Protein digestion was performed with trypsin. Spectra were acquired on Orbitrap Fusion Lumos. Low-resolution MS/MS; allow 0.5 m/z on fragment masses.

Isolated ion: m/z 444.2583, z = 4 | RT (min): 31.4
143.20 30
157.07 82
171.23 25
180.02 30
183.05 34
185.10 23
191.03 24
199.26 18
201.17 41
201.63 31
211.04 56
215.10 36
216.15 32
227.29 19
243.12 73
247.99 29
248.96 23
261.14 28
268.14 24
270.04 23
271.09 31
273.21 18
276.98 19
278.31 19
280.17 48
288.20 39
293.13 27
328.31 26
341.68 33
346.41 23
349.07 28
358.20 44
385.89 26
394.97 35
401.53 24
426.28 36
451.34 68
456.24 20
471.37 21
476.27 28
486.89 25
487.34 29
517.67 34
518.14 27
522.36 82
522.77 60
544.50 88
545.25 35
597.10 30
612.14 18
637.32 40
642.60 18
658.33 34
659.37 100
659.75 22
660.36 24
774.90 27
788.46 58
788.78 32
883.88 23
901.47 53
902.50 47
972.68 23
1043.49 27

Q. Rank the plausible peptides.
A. LLEVEFAALEDKKLR
Estimated confidence: 0.99

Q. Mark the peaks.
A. 288.20 -> y2, 544.50 -> y4, 659.37 -> y5, 788.46 -> y6, 394.97 -> y6++, 901.47 -> y7, 451.34 -> y7++, 972.68 -> y8, 486.89 -> y8++, 1043.49 -> y9, 522.36 -> y9++, 774.90 -> y13++, 227.29 -> b2, 157.07 -> y1-H2O, 199.26 -> a2, 328.31 -> a3

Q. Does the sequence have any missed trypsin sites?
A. 2 left uncut: after K12 and K13.

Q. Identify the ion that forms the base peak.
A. Peak m/z 659.37 -> y5: the last 5 residues (DKKLR), charge 1+.

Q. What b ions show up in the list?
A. b2.